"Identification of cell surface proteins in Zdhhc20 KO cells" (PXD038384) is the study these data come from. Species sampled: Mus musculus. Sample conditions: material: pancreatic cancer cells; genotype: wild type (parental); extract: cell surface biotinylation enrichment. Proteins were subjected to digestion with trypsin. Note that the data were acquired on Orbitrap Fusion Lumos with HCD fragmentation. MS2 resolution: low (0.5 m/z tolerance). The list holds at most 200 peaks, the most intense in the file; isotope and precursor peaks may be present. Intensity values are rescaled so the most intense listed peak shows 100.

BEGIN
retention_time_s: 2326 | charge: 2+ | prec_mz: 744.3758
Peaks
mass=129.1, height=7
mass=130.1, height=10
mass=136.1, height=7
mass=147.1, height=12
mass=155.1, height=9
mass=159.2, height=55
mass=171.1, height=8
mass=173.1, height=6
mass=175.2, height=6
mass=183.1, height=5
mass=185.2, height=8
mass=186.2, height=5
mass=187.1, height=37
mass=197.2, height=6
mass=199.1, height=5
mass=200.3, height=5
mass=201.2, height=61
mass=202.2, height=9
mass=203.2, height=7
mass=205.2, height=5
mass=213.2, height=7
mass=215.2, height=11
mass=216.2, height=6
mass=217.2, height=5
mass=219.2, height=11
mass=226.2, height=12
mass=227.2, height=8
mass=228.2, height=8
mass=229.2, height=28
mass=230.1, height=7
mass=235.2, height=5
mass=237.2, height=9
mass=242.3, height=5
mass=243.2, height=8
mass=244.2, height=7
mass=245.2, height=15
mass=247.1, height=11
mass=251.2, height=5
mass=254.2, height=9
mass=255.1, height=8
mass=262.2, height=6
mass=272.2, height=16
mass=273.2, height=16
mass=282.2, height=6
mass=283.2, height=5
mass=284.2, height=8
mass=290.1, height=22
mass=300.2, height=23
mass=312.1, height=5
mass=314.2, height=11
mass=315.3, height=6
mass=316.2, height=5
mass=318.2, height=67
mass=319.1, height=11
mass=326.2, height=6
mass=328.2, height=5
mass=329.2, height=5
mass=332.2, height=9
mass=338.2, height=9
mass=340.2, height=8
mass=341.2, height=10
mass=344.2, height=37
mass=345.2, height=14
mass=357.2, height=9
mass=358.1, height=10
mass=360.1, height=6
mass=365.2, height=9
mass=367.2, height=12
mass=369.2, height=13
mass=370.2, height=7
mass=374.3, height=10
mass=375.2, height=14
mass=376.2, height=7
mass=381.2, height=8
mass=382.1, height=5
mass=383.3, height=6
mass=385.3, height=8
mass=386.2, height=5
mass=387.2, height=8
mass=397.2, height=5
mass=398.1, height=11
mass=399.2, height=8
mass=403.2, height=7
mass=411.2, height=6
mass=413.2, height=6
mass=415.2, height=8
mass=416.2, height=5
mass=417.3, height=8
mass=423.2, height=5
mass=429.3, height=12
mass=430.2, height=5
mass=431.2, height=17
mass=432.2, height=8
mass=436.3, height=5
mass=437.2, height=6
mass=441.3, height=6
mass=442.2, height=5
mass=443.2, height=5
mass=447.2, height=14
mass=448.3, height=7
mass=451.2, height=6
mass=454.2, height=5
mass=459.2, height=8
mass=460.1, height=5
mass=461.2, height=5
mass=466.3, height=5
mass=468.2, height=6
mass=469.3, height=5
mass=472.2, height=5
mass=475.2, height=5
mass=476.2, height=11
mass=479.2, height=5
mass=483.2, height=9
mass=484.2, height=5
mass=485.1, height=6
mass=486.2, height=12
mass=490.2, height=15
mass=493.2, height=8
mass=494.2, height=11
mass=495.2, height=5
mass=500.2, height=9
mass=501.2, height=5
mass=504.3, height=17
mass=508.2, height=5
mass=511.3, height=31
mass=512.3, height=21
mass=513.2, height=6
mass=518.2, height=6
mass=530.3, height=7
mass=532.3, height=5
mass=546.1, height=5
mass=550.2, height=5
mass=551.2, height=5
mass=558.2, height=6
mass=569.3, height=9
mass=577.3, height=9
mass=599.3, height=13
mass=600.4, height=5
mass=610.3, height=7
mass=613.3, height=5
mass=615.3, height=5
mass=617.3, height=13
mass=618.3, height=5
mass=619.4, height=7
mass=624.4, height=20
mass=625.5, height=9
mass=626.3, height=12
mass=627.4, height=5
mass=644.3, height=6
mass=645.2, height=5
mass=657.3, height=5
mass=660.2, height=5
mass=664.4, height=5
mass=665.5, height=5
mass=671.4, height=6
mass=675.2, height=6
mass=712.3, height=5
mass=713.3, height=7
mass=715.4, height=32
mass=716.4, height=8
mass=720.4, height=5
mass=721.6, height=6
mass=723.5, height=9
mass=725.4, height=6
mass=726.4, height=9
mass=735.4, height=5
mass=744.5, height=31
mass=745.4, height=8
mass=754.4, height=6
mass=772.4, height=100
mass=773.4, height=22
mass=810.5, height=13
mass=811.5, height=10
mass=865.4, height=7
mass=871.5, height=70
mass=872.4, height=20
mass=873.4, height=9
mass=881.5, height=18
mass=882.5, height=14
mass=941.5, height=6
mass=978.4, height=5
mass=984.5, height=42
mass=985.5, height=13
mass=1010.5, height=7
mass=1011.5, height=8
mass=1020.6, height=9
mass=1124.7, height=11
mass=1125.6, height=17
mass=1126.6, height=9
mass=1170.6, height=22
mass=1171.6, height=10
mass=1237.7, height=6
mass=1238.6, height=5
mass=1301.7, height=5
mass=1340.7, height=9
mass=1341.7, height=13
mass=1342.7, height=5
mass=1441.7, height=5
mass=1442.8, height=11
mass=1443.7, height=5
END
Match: SVMWLVGPQDLDK
Posterior probability: 0.90
Precursor error: -8.0 ppm
Bond coverage: 11 of 12
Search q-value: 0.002
Species: Mus musculus
Cleavage: one end was not made by the enzyme
Stretches of unproven order: S1-V2
Fragment matches: y1+ = 147.1, y2+ = 262.2, y3+ = 375.2, y4+ = 490.2, y5+ = 618.3, y6+ = 715.4, y7+ = 772.4, y8+ = 871.5, y9+ = 984.5, y10+ = 1170.6, y11+ = 1301.7, b2+ = 187.1, b3+ = 318.2, b4+ = 504.3, b5+ = 617.3, b12+ = 1341.7, y1-H2O+ = 129.1, y2-NH3+ = 245.2, y4-H2O+ = 472.2, y7-H2O+ = 754.4, b3-H2O+ = 300.2, b4-H2O+ = 486.2, b5-H2O+ = 599.3, a3+ = 290.1, a4+ = 476.2, b5-H2O+ iso1 = 600.4, y8+ iso1 = 872.4, y9+ iso1 = 985.5, y10+ iso1 = 1171.6, b12+ iso1 = 1342.7